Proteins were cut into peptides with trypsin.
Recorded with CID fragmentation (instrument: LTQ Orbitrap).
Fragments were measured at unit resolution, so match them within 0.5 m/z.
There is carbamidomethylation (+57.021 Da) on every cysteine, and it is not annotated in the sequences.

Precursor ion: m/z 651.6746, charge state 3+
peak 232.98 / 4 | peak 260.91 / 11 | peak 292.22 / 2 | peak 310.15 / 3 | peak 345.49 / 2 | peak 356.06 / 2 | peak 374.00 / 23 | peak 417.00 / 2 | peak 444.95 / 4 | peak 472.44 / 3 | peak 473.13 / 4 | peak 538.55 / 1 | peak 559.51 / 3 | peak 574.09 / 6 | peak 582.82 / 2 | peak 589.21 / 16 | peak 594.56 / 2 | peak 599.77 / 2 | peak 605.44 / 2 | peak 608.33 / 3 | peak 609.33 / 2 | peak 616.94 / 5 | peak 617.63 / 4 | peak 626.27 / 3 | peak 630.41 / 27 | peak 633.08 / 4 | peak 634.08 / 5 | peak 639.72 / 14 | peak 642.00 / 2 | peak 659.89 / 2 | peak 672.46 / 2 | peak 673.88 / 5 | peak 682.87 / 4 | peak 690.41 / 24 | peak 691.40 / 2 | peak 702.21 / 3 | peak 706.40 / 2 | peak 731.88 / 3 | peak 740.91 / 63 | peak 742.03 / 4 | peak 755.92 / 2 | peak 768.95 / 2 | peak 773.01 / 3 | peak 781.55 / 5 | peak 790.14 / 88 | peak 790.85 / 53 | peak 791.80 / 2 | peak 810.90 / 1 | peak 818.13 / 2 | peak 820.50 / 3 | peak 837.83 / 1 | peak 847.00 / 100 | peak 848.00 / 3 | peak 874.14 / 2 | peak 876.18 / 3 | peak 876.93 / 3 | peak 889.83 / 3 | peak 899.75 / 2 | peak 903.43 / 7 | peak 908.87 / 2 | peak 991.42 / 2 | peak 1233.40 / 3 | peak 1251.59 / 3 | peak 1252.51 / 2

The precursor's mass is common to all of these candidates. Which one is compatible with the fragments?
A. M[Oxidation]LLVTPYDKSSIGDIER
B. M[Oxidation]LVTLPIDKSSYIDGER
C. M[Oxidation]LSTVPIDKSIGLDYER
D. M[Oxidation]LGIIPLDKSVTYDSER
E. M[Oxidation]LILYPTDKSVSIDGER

(A)

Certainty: very high, 99%
What each peak is: 589.21 y5; 702.21 y6; 876.18 y8; 690.41 y12++; 740.91 y13++; 790.14 y14++; 847.00 y15++; 903.43 y16++; 260.91 b2; 374.00 b3; 473.13 b4; 582.82 b10++; 1251.59 b11; 626.27 b11++; 682.87 b12++; 889.83 b16++; 731.88 y13-H2O++; 1233.40 b11-H2O; 673.88 b12-H2O++; 232.98 a2; 1252.51 b11 isotope